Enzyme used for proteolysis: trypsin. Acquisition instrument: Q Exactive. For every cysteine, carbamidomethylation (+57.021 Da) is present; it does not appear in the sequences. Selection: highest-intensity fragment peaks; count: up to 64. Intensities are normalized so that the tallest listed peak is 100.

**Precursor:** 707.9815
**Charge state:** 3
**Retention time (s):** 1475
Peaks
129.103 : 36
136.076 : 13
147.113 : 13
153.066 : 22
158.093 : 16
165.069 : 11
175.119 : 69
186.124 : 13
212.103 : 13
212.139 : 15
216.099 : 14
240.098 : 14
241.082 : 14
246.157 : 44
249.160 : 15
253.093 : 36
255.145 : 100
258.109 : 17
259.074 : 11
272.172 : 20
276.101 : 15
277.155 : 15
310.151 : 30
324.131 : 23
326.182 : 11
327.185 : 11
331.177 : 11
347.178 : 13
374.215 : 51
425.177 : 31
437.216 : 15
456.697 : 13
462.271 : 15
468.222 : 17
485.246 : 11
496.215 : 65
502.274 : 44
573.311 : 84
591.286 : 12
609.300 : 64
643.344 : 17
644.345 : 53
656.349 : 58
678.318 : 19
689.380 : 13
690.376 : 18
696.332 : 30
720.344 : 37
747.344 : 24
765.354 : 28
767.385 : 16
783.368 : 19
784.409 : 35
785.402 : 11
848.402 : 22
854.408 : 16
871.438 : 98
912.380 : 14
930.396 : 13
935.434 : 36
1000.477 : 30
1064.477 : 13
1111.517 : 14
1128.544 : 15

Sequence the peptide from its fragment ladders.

Neutral mass 2120.923 Da (precursor m/z 707.9815, 3+).

y series read C-terminus first; origin at water plus a proton (19.018):
y1 175.119: +156.101 = R
y2 246.157: +71.038 = A
y3 374.215: +128.058 = Q
y4 502.274: +128.059 = Q
y5 573.311: +71.037 = A
y6 720.344: +147.033 = M(+15.99)
y7 848.402: +128.058 = Q
y8 935.434: +87.032 = S
y9 1064.477: +129.043 = E
Gap from the last y ion to MH+: 1057.45 = unidentified residues

b ladder, starting at 1.007 for a proton, read from the N-terminus:
b(n) 310.151: +309.144 = unidentified residues
b(n) 425.177: +115.026 = D
b(n) 496.215: +71.038 = A
b(n) 609.300: +113.085 = L/I
b(n) 696.332: +87.032 = S
b(n) 783.368: +87.036 = S
b(n) 930.396: +147.028 = M(+15.99)

From b 930.396, y 1064.477 and the neutral mass: 128.06 = Q

Partial sequence: <309.144>DALSSM[Oxidation]QESQM[Oxidation]AQQAR. L is written for L/I.

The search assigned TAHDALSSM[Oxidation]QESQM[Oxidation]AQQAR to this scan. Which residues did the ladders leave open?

309.144 = TAH (calculated 309.144)
Its calculated mass is 2120.922 Da, and the precursor gives 2120.923.

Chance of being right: 99%
Peak annotations: 158.093 -> y1-17, 175.119 -> y1, 216.099 -> SQ internal, 240.098 -> QE-18 internal, 246.157 -> y2, 253.093 -> HD internal, 258.109 -> QE internal, 276.101 -> M[Oxidation]Q internal, 310.151 -> b3, 324.131 -> AHD internal, 374.215 -> y3, 425.177 -> b4, 437.216 -> HDAL internal, 456.697 -> b9-18(2+), 468.222 -> y8(2+), 485.246 -> y4-17, 496.215 -> b5, 502.274 -> y4, 573.311 -> y5, 591.286 -> b6-18, 609.300 -> b6, 656.349 -> y6-64, 678.318 -> b7-18, 696.332 -> b7, 720.344 -> y6, 765.354 -> b8-18, 783.368 -> b8, 784.409 -> y7-64, 848.402 -> y7, 871.438 -> y8-64, 912.380 -> b9-18, 930.396 -> b9, 935.434 -> y8, 1000.477 -> y9-64, 1064.477 -> y9, 1128.544 -> y10-64